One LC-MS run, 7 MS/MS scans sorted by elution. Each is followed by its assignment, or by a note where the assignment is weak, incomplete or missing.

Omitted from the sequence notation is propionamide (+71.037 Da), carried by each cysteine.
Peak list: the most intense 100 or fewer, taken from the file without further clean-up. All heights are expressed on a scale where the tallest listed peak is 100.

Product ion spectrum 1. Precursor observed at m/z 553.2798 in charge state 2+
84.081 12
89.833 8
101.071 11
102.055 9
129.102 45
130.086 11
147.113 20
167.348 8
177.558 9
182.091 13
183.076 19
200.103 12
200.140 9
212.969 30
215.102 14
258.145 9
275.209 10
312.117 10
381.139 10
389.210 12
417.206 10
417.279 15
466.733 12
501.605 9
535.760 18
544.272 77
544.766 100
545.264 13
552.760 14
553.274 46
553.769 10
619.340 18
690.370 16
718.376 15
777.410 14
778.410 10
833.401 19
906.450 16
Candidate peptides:
#1 QAESASDAAKK (0.99)
Precursor error: +3.6 ppm | Source protein: B-cell receptor-associated protein (BCAP31, Q5E9F1) | Protein positions: 139-149
Fragment assignments: y1 +K 147.113 | y2 +K 275.209 | y4 +AA 417.279 | y6 +SD 619.340 | y7 +A 690.370 | y8 +S 777.410 | y8^2+ 389.210 | y9 +E 906.450 | b2 +QA 200.103 | y1-H2O 129.102 | y1-NH3 130.086 | y5-NH3^2+ 258.145 | b2-H2O 182.091 | b2-NH3 183.076 | b3-NH3 312.117 | a1 101.071 | precursor-H2O^2+ 544.272 | precursor-NH3^2+ 544.766 | precursor^2+ 553.274 | int. AK 200.140 | immonium K-NH3 84.081 | immonium E 102.055 | precursor-NH3^2+ 13C 545.264 | y8 13C 778.410

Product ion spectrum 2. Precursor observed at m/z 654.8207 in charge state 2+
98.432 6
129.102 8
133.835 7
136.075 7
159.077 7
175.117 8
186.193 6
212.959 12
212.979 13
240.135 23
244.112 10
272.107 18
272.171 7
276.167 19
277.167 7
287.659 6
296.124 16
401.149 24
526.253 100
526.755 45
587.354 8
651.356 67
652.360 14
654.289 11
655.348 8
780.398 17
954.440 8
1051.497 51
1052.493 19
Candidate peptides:
#1 ASVPCEPGGPAPR (0.99)
Precursor error: -1.8 ppm | Source protein: Phosphoribosylformylglycinamidine synthase (PFAS, F1N4K1) | Protein positions: 1081-1093
Fragment assignments: y1 +R 175.117 | y2 +P 272.171 | y7 651.356 | y8 +E 780.398 | y9 +C 954.440 | y10 +P 1051.497 | y10^2+ 526.253 | b2 +AS 159.077 | b3-H2O 240.135 | int. PC-CO 244.112 | int. PC 272.107 | int. PCE 401.149 | y10^2+ 13C 526.755 | y7 13C 652.360 | y10 13C 1052.493

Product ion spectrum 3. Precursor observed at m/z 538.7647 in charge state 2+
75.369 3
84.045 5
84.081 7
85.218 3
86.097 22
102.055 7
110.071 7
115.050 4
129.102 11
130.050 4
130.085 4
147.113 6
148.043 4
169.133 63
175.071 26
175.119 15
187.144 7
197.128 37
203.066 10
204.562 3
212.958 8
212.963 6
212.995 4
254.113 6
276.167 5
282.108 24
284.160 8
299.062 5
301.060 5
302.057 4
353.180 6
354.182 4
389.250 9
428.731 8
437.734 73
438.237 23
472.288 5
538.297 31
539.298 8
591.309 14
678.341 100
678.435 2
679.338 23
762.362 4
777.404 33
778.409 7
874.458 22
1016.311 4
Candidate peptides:
#1 DSPVSSDITR (0.99)
Precursor error: +0.3 ppm | Source protein: Lipopolysaccharide-responsive and beige-like anchor protein (LRBA, A0A3Q1MGD3) | Protein positions: 979-988
Fragment assignments: y1 +R 175.119 | y2 +T 276.167 | y3 +I 389.250 | y5 +SD 591.309 | y6 +S 678.341 | y7 +V 777.404 | y8 +P 874.458 | y8^2+ 437.734 | b2 +DS 203.066 | y8-H2O^2+ 428.731 | b3-H2O 282.108 | a2 175.071 | int. PV-CO 169.133 | int. PV 197.128 | int. SPV 284.160 | immonium L/I 86.097 | y8^2+ 13C 438.237 | y7 13C 778.409

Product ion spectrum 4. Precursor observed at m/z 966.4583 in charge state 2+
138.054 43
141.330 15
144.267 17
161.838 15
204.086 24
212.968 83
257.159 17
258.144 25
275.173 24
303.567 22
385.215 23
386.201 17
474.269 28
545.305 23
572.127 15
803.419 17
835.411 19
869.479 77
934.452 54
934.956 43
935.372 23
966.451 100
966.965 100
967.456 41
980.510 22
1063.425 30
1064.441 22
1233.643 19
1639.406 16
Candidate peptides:
#1 FDAM(ox)SMHVQPQVAAQQK (0.45)
#2 FDAMSM(ox)HVQPQVAAQQK (0.40)
The fragments leave the site open.
Source protein: Villin-1 (VIL1, Q3SZP7) | Protein positions: 375-391
Fragment assignments (best match): y2 +QK 275.173 | y4 +AQ 474.269 | y5 +A 545.305 | y8 +PQV 869.479 | y15^2+ 835.411 | b8 935.372 | b9 +Q 1063.425 | y2-H2O 257.159 | y2-NH3 258.144 | y3-NH3 386.201 | y9-NH3 980.510

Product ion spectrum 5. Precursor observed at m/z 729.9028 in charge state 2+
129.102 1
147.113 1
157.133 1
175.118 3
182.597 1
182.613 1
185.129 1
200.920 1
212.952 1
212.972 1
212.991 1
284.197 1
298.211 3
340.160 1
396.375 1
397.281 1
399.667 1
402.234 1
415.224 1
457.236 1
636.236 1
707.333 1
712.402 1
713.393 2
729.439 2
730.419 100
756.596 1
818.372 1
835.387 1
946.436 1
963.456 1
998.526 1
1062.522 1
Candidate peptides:
#1 ALIVVQQGM(ox)TPSAK (0.99)
Precursor error: -0.1 ppm | Source protein: DNA-directed RNA polymerases I, II, and III subunit RPABC1 (POLR2E, Q2T9T3) | Protein positions: 102-115
Fragment assignments: y1 +K 147.113 | y4 +PSA 402.234 | y7 +GM(ox)T 707.333 | y9 +QQ 963.456 | y10 +V 1062.522 | b2 +AL 185.129 | b3 +I 298.211 | b4 +V 397.281 | y1-H2O 129.102 | y8-NH3 818.372 | y9-NH3 946.436 | y10-CH4SO 998.526 | a2 157.133

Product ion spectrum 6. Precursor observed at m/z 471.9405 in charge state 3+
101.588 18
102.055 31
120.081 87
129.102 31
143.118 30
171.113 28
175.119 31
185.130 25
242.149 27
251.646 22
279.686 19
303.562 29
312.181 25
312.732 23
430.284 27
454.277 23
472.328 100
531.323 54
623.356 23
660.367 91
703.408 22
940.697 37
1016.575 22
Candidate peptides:
#1 VAGALQTIETALAR (0.90)
Precursor error: +0.7 ppm | Source protein: FAD synthase (FLAD1, F6R6Q1) | Protein positions: 283-296
Fragment assignments: y1 +R 175.119 | y5 531.323 | y6 +E 660.367 | b2 +VA 171.113 | b7-H2O 623.356 | a2 143.118 | int. GAL 242.149 | immonium E 102.055

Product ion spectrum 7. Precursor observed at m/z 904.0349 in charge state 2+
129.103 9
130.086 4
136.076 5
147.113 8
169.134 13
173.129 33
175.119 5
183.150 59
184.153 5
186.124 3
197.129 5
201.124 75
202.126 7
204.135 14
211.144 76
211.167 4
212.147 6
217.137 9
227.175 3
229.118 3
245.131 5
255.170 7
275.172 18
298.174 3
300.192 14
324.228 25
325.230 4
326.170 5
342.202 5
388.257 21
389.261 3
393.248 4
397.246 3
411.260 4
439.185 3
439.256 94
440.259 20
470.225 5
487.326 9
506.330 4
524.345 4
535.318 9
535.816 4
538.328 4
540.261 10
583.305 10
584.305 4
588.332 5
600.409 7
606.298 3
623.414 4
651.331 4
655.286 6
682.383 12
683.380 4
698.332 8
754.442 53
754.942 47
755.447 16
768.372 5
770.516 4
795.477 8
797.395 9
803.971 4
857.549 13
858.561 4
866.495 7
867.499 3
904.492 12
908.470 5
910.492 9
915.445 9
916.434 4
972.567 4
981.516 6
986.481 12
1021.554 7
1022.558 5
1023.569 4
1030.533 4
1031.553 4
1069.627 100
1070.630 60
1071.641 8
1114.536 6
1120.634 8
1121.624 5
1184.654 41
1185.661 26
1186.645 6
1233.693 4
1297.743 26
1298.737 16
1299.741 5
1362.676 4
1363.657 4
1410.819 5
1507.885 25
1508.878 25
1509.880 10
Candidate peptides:
#1 SLVPLLDPDSGLLVLAGK (0.99)
Precursor error: +2.8 ppm | Source protein: Coronin-7 (CORO7, Q0V8F1) | Protein positions: 263-280
Fragment assignments: y1 +K 147.113 | y2 +G 204.135 | y3 +A 275.172 | y4 +L 388.257 | y5 +V 487.326 | y6 +L 600.409 | y8 +GL 770.516 | y9 +S 857.549 | y10 +D 972.567 | y11 +P 1069.627 | y11^2+ 535.318 | y12 +D 1184.654 | y13 +L 1297.743 | y14 +L 1410.819 | y15 +P 1507.885 | y15^2+ 754.442 | y16^2+ +V 803.971 | b2 +SL 201.124 | b3 +V 300.192 | b4 +P 397.246 | b6 +LL 623.414 | y1-H2O 129.103 | y1-NH3 130.086 | y2-H2O 186.124 | a2 173.129 | int. VP-CO 169.134 | int. PL-CO 183.150 | int. VP 197.129 | int. PL 211.144 | int. LL 227.175 | int. LD 229.118 | int. PLL 324.228 | int. LDP 326.170 | int. LLD 342.202 | int. PLLD 439.256 | int. PDSGL 470.225 | int. PL-CO 13C 184.153 | b2 13C 202.126 | int. PL 13C 212.147 | int. PLL 13C 325.230 | y4 13C 389.261 | int. PLLD 13C 440.259 | y11^2+ 13C 535.816 | y15^2+ 13C 754.942 | y15^2+ 13C2 755.447 | y11 13C 1070.630 | y11 13C2 1071.641 | y12 13C 1185.661 | y13 13C 1298.737 | y13 13C2 1299.741 | y15 13C 1508.878 | y15 13C2 1509.880

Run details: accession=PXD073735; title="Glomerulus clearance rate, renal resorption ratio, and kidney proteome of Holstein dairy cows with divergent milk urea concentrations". The biological material was derived from Bos taurus. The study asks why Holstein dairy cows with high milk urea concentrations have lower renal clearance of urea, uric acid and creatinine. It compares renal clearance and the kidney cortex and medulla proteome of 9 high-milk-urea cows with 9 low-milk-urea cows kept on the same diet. Recorded for this sample: strain: German Holstein; material: kidney cortex and medulla; medium: total mixed ration, 15% crude protein. Cleavage enzyme: trypsin. The instrument was Q Exactive HF.